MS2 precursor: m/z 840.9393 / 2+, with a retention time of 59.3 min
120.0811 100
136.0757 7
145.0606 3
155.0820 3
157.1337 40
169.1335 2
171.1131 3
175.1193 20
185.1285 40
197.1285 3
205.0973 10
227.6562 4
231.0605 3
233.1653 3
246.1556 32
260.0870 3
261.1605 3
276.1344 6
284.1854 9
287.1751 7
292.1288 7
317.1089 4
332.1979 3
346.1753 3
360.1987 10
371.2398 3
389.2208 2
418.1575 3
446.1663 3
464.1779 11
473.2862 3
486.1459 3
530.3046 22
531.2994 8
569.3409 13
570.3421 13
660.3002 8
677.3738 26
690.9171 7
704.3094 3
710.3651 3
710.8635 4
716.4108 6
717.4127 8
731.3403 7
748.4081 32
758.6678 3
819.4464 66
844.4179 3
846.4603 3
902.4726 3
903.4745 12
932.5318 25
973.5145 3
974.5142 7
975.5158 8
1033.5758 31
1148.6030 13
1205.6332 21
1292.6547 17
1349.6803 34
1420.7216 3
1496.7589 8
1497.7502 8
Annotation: [(175.1193, "y1 +R"), (246.1556, "y2 +A"), (360.1987, "y3 +N"), (473.2862, "y4 +L"), (530.3046, "y5 +G"), (677.3738, "y6 +F"), (748.4081, "y7 +A"), (819.4464, "y8 +A"), (932.5318, "y9 +I"), (1033.5758, "y10 +T"), (1148.6030, "y11 +D"), (1205.6332, "y12 +G"), (1292.6547, "y13 +S"), (1349.6803, "y14 +G"), (1496.7589, "y15 +F"), (185.1285, "b2 +AL"), (332.1979, "b3 +F"), (389.2208, "b4 +G"), (731.3403, "b8-H2O"), (844.4179, "b9-H2O"), (157.1337, "a2"), (145.0606, "int GS"), (171.1131, "int GL"), (205.0973, "int FG"), (233.1653, "int LF-CO"), (260.0870, "int SGD"), (261.1605, "int LF"), (276.1344, "int AFG"), (292.1288, "int FGS"), (317.1089, "int GSGD"), (120.0811, "immonium F"), (1497.7502, "y15 13C")]
Peptide matches:
1) ALFGSGDTIAAFGLNAR (high)
Modifications: none; Formula: C75H117N21O23; Precursor mass error: +0.6 ppm; Explained intensity: 77%; Protein match: Outer membrane protein beta-barrel domain-containing protein (MXAN_7407, Q1CVR0); Position in protein: 104-120; Protein's organism: Myxococcus xanthus; Observed mass: 1679.864 Da

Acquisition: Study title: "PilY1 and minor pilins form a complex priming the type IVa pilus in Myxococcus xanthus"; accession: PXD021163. Taxon: Myxococcus xanthus DK 1622. The sample: strain: DK1622 derivative. Proteins were proteolysed with trypsin. Note that the instrument was Q Exactive.